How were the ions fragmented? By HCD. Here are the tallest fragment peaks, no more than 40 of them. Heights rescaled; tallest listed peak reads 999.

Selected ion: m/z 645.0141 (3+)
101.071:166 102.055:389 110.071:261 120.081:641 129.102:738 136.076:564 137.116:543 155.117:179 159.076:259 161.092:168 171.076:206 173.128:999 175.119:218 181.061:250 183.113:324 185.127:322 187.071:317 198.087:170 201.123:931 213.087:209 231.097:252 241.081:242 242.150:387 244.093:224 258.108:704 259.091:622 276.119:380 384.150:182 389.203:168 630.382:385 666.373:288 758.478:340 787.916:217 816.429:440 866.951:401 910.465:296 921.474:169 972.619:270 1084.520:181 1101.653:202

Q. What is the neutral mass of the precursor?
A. M = (m/z − 1.00728) × 3 = 1932.020 Da.

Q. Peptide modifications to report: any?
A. No, none.

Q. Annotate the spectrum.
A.
276.119,y2
389.203,y3
630.382,y5
758.478,y6
1101.653,y9
666.373,y11++
787.916,y14++
816.429,y15++
866.951,y16++
910.465,y17++
201.123,b2
258.108,y2-H2O
259.091,y2-NH3
183.113,b2-H2O
173.128,a2
159.076,TG internal
187.071,GE internal
213.087,ET-H2O internal
231.097,ET internal
242.150,LQ internal
244.093,GGE internal
101.071,Q immonium
102.055,E immonium

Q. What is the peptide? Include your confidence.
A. ISTGGGETEETLKKLLQE
Reliability: 0.99
Next best: none close

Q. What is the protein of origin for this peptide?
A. Periostin (POSTN, Q15063), residues 765 to 782.

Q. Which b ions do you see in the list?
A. b2.

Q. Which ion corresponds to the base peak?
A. Ion a2 is the peak at m/z 173.128: the first 2 residues (IS), charge 1+, minus CO.